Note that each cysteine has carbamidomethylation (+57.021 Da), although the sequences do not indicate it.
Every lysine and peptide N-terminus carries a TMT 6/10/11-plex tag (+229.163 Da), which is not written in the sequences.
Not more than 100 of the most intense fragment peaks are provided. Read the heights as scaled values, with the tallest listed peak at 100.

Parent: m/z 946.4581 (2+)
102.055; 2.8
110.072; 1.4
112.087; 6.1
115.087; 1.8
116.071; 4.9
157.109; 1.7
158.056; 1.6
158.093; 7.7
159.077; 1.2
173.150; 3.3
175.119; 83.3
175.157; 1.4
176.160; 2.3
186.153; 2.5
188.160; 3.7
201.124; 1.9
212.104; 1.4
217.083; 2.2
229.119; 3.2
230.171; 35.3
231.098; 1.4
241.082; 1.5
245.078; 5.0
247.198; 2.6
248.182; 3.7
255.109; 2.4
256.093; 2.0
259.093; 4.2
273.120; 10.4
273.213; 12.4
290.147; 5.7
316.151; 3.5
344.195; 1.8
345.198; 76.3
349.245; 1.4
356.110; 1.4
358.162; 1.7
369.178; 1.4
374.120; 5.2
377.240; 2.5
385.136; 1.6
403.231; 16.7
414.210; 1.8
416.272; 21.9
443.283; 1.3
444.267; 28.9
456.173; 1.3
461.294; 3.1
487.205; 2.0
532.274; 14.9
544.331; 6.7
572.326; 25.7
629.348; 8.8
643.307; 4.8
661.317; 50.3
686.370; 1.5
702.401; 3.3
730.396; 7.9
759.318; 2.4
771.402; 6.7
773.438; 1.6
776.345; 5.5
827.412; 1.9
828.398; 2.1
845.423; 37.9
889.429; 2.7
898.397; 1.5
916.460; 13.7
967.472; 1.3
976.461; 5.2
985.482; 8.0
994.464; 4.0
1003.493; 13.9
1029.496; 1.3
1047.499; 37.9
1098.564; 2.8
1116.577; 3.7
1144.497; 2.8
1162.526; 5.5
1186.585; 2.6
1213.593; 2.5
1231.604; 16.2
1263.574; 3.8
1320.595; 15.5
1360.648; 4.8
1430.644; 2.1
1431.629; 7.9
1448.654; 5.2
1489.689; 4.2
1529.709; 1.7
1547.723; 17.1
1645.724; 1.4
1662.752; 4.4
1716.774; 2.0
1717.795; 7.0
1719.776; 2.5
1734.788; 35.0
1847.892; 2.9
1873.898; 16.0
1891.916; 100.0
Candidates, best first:
#1 DVQGTDASLDEELDR (0.99)
PTMs: only the fixed ones
Mass error: +0.4 ppm
Intensity explained: 84%
Cleavages seen: 14 of 14
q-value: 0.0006
From protein: Stomatin-like protein 2, mitochondrial (STOML2, Q9UJZ1)
Location: 338-352
Order not fixed by the main ion series: none
Marked peaks:
imm(E): 102.06
imm(R-17): 112.09
y1-18: 157.11
y1-17: 158.09
GT internal: 159.08
y1: 175.12
SL internal: 201.12
TD internal: 217.08
LD internal: 229.12
intact tag: 230.17
EE-28 internal: 231.10
EE-18 internal: 241.08
DE internal: 245.08
EE internal: 259.09
y2-17: 273.12
y2: 290.15
SLD internal: 316.15
b1: 345.20
DEE-18 internal: 356.11
LDE internal: 358.16
DEE internal: 374.12
y3: 403.23
a2: 416.27
b2: 444.27
LDEE internal: 487.21
y4: 532.27
a3: 544.33
b3: 572.33
b4: 629.35
y5-18: 643.31
y5: 661.32
a5: 702.40
b5: 730.40
y6-17: 759.32
y6: 776.35
b6-18: 827.41
b6-17: 828.40
b6: 845.42
y7: 889.43
b7: 916.46
y8: 976.46
b8-18: 985.48
b8: 1003.49
y9-18: 1029.50
y9: 1047.50
b9-18: 1098.56
b9: 1116.58
y10: 1162.53
b10-18: 1213.59
b10: 1231.60
y11: 1263.57
y12: 1320.60
b11: 1360.65
y13-18: 1430.64
y13-17: 1431.63
y13: 1448.65
b12: 1489.69
y14-18: 1529.71
y14: 1547.72
b14: 1717.80
precursor: 1891.92

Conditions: The biological source of the sample is Homo sapiens. Experimental condition: strain: iPSC line with NKX2-1 GFP and SFTPC tdTomato reporters; material: iPSC-derived alveolar epithelial type 2 cells; genotype: doxycycline-inducible KRAS G12D in AAVS1; extract: whole proteome; tmt mix: doxycycline vs vehicle. Enzyme: trypsin. Tandem mass spectra were obtained on Q Exactive HF-X. Fragment peaks have been charge-reduced to 1+ wherever their charge could be determined.